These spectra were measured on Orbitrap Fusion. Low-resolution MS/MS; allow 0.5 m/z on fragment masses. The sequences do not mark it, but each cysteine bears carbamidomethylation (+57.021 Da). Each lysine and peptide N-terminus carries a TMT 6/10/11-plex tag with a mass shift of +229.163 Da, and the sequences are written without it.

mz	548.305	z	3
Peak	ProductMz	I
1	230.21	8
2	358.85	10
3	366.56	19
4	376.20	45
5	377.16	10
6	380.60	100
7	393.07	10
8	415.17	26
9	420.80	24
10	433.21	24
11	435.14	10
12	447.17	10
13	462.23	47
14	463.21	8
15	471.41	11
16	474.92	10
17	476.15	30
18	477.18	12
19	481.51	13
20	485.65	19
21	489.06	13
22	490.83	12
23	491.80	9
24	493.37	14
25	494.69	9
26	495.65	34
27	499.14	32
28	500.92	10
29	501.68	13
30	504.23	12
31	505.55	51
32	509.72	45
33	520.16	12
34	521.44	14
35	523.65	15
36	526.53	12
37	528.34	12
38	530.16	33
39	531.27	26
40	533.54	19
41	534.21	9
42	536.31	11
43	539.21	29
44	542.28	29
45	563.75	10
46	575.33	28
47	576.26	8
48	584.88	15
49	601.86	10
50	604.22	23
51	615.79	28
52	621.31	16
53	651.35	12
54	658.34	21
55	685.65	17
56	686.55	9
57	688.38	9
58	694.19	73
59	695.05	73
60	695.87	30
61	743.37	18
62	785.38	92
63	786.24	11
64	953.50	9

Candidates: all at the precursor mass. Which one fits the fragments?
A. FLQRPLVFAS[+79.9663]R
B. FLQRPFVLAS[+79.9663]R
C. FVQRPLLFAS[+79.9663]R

Best fit: C
b and y ions matched to peaks: 5 for A, 6 for B and 10 for C.

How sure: secure
Peak identities: b4^2 = 380.60 | y4-H3PO4 = 462.23 | b2 = 476.15 | y5-H3PO4 or y9-H2O^2 = 575.33 | b8^2 = 615.79 | b3 = 604.22 | b9^2 = 651.35 | b2 M+1 = 477.18 | y6-H3PO4 = 688.38 | y4-H3PO4 M+1 = 463.21